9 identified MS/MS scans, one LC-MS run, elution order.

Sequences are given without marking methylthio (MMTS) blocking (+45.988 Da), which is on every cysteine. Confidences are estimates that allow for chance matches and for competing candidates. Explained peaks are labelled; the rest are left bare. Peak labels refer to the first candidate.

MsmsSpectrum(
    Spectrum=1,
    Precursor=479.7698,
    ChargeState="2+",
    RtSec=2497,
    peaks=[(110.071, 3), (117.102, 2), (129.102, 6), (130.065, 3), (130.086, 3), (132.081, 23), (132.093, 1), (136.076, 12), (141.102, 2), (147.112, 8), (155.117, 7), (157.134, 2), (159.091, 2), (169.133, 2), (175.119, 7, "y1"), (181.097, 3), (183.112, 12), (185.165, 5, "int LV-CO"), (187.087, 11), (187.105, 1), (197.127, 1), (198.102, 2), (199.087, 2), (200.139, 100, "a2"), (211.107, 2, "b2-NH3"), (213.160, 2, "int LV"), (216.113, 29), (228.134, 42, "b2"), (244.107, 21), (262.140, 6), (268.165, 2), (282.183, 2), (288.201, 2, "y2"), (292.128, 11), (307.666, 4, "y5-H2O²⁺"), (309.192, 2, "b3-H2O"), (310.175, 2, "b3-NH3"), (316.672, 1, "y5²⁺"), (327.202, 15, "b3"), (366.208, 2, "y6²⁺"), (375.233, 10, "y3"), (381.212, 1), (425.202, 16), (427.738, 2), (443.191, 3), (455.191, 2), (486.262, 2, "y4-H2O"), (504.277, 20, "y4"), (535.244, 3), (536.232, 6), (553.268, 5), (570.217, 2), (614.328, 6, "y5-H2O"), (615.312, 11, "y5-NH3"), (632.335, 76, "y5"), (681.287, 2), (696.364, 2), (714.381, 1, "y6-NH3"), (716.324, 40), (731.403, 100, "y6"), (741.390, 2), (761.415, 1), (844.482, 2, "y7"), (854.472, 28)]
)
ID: NLVQESLR (confidence 99%)
Precursor mass error: +0.7 ppm; Share of listed intensity explained: 59%; Bond coverage: 7 of 7; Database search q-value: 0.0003; From protein: Urocanate hydratase (Uroc1, D3ZIC2); Measured neutral mass: 957.525 Da

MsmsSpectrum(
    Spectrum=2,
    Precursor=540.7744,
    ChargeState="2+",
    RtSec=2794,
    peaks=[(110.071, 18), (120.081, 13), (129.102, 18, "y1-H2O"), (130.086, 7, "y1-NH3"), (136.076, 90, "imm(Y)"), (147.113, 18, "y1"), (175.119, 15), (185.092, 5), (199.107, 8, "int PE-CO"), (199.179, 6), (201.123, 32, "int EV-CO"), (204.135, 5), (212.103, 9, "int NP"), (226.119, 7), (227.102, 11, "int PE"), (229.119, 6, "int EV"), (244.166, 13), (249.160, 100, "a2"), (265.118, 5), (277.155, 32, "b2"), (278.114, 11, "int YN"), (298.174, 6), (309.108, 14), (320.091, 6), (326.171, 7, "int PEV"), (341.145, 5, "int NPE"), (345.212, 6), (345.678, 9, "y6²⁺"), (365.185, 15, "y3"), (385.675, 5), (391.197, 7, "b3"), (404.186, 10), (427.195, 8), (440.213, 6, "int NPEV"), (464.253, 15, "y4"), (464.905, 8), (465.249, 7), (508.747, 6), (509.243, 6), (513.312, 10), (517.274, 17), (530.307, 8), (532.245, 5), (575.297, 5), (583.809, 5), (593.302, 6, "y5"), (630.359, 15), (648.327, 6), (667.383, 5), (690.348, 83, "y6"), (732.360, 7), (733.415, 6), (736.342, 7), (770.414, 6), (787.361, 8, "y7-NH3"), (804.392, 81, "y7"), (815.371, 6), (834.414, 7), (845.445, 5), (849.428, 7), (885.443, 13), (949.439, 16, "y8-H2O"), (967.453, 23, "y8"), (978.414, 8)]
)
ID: LYNPEVSMK (confidence 99%)
Precursor mass error: +2.0 ppm; Share of listed intensity explained: 66%; Bond coverage: 7 of 8; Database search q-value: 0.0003; Measured neutral mass: 1079.534 Da

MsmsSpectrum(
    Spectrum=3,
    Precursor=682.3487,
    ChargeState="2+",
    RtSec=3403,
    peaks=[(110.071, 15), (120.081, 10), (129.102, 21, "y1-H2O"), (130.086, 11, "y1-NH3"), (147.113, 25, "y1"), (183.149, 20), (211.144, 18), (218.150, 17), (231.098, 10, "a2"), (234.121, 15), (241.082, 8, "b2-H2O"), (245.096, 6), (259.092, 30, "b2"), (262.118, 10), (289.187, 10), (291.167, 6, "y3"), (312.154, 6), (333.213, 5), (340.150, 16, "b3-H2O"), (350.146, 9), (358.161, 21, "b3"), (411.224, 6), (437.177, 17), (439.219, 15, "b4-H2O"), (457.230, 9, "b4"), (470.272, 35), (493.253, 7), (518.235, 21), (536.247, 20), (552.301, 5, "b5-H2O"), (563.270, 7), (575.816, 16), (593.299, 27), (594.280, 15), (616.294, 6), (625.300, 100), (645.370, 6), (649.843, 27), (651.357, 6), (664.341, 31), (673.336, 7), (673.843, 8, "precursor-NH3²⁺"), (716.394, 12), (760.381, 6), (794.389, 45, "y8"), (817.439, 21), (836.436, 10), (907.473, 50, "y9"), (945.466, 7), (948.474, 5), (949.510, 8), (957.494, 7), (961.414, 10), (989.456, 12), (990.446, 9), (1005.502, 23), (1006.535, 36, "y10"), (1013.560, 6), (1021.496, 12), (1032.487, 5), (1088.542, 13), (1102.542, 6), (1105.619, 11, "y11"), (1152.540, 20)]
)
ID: EEVVLLSSTDSGK (confidence 99%)
Precursor mass error: -3.7 ppm; Share of listed intensity explained: 32%; Bond coverage: 6 of 12; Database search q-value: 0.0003; From protein: Ring finger protein 213 (Rnf213, A0A8I6AKP6); Measured neutral mass: 1362.683 Da

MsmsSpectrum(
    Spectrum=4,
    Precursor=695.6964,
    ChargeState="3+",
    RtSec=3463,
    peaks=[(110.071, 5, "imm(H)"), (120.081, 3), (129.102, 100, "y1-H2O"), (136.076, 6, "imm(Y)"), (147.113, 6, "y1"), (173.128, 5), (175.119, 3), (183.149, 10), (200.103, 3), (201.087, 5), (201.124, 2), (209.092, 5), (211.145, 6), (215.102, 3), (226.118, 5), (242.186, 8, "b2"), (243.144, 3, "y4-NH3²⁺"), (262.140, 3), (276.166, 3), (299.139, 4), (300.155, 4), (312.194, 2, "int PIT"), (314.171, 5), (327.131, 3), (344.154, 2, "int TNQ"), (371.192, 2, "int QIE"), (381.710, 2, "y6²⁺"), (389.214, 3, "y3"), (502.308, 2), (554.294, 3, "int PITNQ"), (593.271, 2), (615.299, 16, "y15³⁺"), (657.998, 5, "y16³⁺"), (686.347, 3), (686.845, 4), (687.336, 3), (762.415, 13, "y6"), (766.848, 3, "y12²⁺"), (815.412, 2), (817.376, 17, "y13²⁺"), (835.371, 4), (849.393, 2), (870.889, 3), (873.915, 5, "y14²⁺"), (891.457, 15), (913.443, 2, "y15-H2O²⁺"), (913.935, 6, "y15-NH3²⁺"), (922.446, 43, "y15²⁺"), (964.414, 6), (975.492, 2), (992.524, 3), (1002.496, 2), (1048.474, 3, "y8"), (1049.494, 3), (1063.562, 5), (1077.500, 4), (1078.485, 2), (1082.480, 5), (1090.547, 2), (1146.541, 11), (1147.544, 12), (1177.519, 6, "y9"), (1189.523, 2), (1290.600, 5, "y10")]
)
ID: IKPITNQIECHPYLNQK (confidence 99%)
Precursor mass error: +6.1 ppm; Share of listed intensity explained: 61%; Bond coverage: 11 of 16; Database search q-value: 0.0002; Measured neutral mass: 2084.067 Da

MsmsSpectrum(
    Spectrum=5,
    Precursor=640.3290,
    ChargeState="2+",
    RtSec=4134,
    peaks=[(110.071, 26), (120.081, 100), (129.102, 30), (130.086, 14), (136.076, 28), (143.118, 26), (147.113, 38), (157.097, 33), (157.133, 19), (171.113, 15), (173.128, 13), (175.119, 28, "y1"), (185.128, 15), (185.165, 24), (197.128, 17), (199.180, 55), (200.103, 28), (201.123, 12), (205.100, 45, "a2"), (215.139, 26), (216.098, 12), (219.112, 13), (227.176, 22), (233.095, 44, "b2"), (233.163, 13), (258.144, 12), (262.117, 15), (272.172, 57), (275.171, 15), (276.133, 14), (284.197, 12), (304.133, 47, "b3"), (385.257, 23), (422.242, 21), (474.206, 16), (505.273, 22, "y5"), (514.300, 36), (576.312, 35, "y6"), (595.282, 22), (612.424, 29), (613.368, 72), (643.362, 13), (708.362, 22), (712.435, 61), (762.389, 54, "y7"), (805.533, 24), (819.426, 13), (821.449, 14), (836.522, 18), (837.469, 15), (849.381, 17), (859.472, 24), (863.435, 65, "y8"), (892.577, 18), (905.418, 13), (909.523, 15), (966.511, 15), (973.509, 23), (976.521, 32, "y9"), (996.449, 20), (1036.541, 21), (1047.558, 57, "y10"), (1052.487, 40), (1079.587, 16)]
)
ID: TMALTWASSGVR (confidence 99%)
Precursor mass error: +3.4 ppm; Share of listed intensity explained: 24%; Bond coverage: 7 of 11; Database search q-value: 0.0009; From protein: Peroxisomal trans-2-enoyl-CoA reductase (Pecr, Q9WVK3); Measured neutral mass: 1278.643 Da

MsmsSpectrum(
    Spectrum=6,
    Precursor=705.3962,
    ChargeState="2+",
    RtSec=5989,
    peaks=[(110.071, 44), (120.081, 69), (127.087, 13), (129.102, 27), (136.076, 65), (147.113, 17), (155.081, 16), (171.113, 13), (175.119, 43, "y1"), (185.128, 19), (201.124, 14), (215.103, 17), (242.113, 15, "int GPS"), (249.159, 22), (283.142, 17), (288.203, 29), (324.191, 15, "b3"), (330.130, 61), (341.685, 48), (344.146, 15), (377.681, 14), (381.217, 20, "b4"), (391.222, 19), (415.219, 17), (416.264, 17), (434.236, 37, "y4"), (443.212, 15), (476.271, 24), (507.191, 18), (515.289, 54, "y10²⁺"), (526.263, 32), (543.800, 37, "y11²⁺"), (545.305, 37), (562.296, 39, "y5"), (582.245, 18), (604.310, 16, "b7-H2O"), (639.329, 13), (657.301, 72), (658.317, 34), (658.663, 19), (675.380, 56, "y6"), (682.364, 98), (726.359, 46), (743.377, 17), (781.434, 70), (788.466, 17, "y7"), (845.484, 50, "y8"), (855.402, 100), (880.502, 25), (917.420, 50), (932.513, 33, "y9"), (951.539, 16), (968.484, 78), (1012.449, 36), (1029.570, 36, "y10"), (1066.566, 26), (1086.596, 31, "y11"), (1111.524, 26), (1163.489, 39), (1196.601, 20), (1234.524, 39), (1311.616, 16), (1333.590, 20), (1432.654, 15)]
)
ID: [Gln->pyro-Glu]-QVIGPSGLLQGTTR (confidence 99%)
Precursor mass error: +7.4 ppm; Share of listed intensity explained: 24%; Bond coverage: 9 of 13; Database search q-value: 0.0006; From protein: ATP-binding cassette sub-family C member 6 (Abcc6, O88269); Measured neutral mass: 1408.778 Da

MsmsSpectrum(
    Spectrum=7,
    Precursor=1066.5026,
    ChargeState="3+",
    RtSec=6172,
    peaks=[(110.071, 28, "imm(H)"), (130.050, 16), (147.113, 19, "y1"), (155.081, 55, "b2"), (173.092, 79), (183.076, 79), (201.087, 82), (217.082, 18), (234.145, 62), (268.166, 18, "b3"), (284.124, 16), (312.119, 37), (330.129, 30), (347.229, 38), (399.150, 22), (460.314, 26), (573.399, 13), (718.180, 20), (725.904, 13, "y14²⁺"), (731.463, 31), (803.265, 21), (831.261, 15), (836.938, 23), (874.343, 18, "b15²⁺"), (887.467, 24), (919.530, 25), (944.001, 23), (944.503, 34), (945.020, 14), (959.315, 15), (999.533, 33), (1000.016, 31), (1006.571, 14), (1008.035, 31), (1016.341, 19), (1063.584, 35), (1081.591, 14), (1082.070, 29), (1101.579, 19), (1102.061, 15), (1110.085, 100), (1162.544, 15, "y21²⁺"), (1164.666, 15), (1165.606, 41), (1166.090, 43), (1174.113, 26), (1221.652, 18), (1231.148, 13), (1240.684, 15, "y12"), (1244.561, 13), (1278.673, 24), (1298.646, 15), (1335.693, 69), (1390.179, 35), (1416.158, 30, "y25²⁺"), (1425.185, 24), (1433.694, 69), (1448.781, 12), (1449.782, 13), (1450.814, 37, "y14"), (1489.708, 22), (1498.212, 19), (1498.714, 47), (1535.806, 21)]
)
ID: GPIVTNEYHCLGCMHPISVDSPELGPVLK (confidence 90%)
Precursor mass error: -0.9 ppm; Share of listed intensity explained: 13%; Bond coverage: 7 of 28; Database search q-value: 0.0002; Measured neutral mass: 3196.486 Da

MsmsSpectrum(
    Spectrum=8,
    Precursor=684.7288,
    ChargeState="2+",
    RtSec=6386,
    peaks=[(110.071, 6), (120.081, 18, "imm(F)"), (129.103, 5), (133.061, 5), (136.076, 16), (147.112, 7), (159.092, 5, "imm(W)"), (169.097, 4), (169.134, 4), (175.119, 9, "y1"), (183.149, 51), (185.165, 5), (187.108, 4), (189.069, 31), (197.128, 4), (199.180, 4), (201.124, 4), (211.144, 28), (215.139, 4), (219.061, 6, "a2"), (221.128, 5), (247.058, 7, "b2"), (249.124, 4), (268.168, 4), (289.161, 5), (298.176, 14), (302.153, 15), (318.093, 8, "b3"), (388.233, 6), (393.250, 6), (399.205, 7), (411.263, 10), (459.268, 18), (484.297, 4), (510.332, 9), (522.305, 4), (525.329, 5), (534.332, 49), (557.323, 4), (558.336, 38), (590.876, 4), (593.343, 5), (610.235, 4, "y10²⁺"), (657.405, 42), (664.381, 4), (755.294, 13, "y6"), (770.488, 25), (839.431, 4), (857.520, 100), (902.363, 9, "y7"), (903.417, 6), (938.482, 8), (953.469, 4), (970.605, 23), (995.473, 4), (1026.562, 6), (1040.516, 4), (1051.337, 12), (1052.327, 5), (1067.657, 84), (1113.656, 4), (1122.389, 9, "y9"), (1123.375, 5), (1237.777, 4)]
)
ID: CPACFGTSWCR (confidence 90%)
Precursor mass error: +1.4 ppm; Share of listed intensity explained: 11%; Bond coverage: 6 of 10; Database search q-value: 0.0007; From protein: Divergent protein kinase domain 2A (Dipk2a, A0A0G2K1M5); Measured neutral mass: 1367.443 Da
Likely also present: MGLPISLVVAVNR, charge 2, m/z 684.91; its peaks: b2 189.07, y2 289.16, b3 302.15, b4 399.21, y4 459.27, y5 558.34, y6 657.41, y7 770.49, y8 857.52, y9 970.61, y10 1067.66

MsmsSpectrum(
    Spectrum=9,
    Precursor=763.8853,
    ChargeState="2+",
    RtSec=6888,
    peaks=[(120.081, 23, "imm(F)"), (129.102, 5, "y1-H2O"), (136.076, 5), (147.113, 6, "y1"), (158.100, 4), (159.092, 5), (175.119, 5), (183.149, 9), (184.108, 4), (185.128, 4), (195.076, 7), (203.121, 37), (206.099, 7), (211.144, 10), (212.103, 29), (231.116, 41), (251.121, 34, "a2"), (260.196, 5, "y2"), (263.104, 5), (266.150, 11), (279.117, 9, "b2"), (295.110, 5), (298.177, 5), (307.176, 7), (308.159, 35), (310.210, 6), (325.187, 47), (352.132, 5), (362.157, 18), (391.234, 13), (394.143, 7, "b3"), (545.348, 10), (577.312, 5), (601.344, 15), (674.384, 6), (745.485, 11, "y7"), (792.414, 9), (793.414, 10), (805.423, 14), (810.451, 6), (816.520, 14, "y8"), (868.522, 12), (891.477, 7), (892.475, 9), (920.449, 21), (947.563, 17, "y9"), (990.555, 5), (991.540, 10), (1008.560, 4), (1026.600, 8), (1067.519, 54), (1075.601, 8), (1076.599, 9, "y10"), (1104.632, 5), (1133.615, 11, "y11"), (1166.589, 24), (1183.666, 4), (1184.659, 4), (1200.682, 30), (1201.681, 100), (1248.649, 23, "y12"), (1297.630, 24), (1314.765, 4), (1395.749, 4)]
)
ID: MFDGEMASLTAILK (confidence 99%)
Precursor mass error: +2.6 ppm; Share of listed intensity explained: 19%; Bond coverage: 8 of 13; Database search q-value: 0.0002; From protein: protein-ribulosamine 3-kinase (Fn3krp, F7F739); Measured neutral mass: 1525.756 Da
Likely also present: MVMVFDMEGLSLR, charge 2, m/z 764.37; its peaks: y1 175.12, b2 231.12, b3 362.16, y6 674.38, y7 805.42, y8 920.45, y9 1067.52, y10 1166.59, y11 1297.63

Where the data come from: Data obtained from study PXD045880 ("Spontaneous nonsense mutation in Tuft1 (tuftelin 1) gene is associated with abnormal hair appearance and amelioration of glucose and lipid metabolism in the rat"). Biological source: Rattus norvegicus. Recorded for this sample: strain: BXH6 recombinant inbred; material: liver; genotype: Tuft1 nonsense mutant. The digest was prepared with trypsin. Which instrument and fragmentation? Orbitrap Exploris 480 and HCD.